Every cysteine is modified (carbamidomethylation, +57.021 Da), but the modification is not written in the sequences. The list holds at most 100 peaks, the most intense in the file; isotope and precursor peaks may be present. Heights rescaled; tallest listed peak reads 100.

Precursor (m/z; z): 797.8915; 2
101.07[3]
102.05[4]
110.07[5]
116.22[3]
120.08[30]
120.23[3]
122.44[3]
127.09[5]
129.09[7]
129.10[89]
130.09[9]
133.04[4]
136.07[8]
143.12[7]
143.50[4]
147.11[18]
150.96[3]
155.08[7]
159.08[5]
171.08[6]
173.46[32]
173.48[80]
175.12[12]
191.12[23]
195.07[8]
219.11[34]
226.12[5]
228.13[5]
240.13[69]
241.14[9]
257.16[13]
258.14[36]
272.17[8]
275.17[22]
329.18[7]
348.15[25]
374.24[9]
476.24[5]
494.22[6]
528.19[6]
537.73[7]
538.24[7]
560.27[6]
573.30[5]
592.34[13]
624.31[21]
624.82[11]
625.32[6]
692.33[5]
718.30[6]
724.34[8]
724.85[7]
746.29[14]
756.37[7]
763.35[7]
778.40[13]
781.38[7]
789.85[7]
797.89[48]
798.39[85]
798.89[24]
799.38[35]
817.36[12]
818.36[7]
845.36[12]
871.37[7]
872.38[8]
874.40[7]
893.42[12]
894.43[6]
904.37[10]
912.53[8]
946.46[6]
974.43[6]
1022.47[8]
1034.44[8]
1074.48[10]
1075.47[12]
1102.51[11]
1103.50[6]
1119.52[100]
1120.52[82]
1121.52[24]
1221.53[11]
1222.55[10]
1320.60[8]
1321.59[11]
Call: FAEKPEDGEAFVQK
Probability correct: 99%
PTMs: none
Intensity explained: 64%
Bonds covered: 13 of 13
Neutral mass: 1593.768 Da
Peak identities: 147.11 y1 +K; 275.17 y2 +Q; 374.24 y3 +V; 592.34 y5 +AF; 778.40 y7 +GE; 893.42 y8 +D; 1022.47 y9 +E; 1119.52 y10 +P; 560.27 y10^2+; 624.31 y11^2+ +K; 724.34 y13^2+ +AE; 219.11 b2 +FA; 348.15 b3 +E; 476.24 b4 +K; 573.30 b5 +P; 817.36 b7 +ED; 874.40 b8 +G; 1074.48 b10 +EA; 537.73 b10^2+; 1221.53 b11 +F; 1320.60 b12 +V; 129.10 y1-18; 130.09 y1-17; 257.16 y2-18; 258.14 y2-17; 1102.51 y10-17; 191.12 a2; 797.89 p^2+; 228.13 int VQ; 329.18 int AEK; 528.19 int PEDGE; 101.07 imm Q; 102.05 imm E; 120.08 imm F; 538.24 b10^2+ iso1; 624.82 y11^2+ iso1; 625.32 y11^2+ iso2; 798.39 p^2+ iso1; 798.89 p^2+ iso2; 818.36 b7 iso1; 894.43 y8 iso1; 1120.52 y10 iso1; 1121.52 y10 iso2

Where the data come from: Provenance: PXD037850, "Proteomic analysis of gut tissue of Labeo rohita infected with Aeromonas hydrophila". Sample species: Labeo rohita. Recorded for this sample: material: intestine tissue; treatment: vehicle (PBS injection); time: 48 hours post infection. The enzyme used for digestion was trypsin. Fragmentation: HCD; instrument: Orbitrap Fusion.